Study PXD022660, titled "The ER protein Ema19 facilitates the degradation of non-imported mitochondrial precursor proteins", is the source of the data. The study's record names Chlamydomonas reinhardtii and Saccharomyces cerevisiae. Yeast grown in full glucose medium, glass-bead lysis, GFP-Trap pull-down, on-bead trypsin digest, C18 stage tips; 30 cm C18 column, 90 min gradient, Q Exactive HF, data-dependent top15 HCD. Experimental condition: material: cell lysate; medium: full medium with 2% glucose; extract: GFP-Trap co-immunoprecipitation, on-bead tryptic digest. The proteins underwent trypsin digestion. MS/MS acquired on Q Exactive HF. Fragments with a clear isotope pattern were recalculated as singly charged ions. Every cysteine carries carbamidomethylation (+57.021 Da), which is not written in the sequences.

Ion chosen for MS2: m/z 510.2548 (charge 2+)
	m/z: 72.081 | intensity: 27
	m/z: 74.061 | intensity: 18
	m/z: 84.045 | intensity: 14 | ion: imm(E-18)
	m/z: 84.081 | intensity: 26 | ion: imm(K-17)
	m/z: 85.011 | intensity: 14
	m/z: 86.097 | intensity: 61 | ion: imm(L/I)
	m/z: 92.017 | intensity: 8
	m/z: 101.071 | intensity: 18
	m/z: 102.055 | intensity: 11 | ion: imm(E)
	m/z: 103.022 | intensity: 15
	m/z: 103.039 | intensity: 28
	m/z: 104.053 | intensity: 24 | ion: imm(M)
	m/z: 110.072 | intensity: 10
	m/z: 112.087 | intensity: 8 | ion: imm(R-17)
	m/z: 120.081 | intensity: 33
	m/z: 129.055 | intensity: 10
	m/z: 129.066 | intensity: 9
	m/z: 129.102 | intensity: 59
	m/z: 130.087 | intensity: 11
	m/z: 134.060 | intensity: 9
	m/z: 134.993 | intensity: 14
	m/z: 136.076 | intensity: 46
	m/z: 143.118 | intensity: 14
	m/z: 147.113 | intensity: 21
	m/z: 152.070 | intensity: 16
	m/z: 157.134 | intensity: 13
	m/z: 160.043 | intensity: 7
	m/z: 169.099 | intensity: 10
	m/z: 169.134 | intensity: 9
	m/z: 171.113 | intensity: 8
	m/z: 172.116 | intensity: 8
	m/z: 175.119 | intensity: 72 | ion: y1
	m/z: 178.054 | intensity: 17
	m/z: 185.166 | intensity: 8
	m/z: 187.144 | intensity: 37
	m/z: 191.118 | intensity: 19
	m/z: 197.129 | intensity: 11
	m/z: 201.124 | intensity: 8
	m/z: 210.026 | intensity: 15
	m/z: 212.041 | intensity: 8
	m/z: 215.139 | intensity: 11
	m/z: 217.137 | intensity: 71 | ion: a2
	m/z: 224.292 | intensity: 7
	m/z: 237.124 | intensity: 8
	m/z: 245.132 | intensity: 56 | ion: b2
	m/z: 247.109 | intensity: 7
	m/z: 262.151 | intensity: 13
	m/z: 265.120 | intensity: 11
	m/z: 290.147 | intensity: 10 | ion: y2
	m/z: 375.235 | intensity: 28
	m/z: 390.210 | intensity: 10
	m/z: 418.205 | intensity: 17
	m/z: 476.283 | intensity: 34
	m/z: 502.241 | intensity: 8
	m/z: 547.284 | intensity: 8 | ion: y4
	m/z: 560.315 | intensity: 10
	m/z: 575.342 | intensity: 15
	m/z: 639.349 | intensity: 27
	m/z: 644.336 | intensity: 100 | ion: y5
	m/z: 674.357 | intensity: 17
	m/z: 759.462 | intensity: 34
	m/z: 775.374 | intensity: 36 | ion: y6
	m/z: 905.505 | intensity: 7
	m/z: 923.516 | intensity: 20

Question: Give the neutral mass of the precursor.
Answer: Subtract 1.00728 from the m/z and multiply the result by 2: 1018.495 Da.

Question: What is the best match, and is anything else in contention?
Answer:
* MLMPKEDR: 0.99

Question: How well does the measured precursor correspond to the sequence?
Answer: The deviation from the calculated m/z of 510.2543 is +1.1 ppm.

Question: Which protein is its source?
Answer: Small ribosomal subunit protein eS10A (RPS10A, Q08745, Saccharomyces cerevisiae), residues 1 to 8.

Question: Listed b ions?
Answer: b2.

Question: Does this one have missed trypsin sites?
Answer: missed=1; after K5.